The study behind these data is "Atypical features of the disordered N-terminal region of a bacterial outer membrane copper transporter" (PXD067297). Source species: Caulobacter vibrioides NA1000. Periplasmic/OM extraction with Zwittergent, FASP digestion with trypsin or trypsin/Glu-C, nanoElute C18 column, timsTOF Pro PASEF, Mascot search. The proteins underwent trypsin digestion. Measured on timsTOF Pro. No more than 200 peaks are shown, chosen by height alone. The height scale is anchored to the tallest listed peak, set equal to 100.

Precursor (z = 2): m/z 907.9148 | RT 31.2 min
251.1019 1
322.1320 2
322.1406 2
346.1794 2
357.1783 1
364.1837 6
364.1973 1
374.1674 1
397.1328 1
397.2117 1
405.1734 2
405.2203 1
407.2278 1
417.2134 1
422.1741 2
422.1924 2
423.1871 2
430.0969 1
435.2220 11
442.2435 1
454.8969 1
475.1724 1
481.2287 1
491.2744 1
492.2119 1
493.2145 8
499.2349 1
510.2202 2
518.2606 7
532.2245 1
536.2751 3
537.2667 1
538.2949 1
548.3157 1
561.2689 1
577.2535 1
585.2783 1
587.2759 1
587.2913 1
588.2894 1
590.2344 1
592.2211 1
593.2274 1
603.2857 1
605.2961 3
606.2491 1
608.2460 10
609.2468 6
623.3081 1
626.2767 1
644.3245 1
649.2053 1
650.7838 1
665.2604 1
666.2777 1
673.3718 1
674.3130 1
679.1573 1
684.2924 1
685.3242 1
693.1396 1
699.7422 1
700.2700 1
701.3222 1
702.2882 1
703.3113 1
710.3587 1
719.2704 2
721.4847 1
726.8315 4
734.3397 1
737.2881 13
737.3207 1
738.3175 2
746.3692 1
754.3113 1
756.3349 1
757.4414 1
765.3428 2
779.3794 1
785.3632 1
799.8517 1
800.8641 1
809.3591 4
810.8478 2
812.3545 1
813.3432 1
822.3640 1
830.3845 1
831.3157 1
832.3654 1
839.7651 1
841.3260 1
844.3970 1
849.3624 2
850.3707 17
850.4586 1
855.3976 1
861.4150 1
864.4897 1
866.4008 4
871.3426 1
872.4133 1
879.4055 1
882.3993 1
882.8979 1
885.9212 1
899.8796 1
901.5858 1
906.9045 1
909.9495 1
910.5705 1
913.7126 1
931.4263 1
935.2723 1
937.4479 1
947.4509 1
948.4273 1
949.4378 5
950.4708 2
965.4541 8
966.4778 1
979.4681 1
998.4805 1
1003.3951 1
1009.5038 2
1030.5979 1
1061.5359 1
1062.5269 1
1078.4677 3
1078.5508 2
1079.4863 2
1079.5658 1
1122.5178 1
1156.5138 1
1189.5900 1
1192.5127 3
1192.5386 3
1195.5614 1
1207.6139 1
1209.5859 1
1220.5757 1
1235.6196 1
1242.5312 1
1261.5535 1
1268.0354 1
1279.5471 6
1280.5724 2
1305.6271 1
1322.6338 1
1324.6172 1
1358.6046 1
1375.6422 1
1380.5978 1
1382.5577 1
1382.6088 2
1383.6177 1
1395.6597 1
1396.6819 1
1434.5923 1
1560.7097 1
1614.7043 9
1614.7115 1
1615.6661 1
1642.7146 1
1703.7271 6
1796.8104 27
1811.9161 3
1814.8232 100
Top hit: ISYATSNEVLEDAC[+57.0215]SR
Certainty: firm
Mods: carbamidomethylation on C14
Molecular formula: C74H119N21O30S
Precursor mass error: -0.1 ppm
Explained intensity: 61%
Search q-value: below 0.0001
Precursor neutral mass: 1813.815 Da
Order not shown by the fragments: I1-S2, C14-R16
Peak labels: precursor = 1814.8232, y_7 = 850.3707, y_6 = 737.2881, b_4 = 435.2220, y_5 = 608.2460, y_14 = 1614.7043, y_4 = 493.2145, b_9 = 965.4541, b_5-18 = 518.2606, y_5 isotope = 609.2468, y_11 = 1279.5471, b_3 = 364.1837, y_8 = 949.4378, b_8 = 866.4008, b_5 = 536.2751, y_10 = 1192.5386, b_6-18 = 605.2961, y_9 = 1078.4677, b_10 = 1078.5508, y_6-18 = 719.2704, int SYAT = 423.1871, y_3 = 422.1741, b_8-17 = 849.3624, int SYA = 322.1406, b_3-18 = 346.1794, b_9-18 = 947.4509, b_12 = 1322.6338, y_11-18 = 1261.5535, a_4 = 407.2278, y_5-18 = 590.2344, b_13-18 = 1375.6422, int ATSN = 374.1674, b_6 = 623.3081, b_4-18 = 417.2134, y_7-18 = 832.3654, b_11-18 = 1189.5900, y_12 = 1380.5978, y_8-18 = 931.4263, b_9-17 = 948.4273, y_13-17 = 1434.5923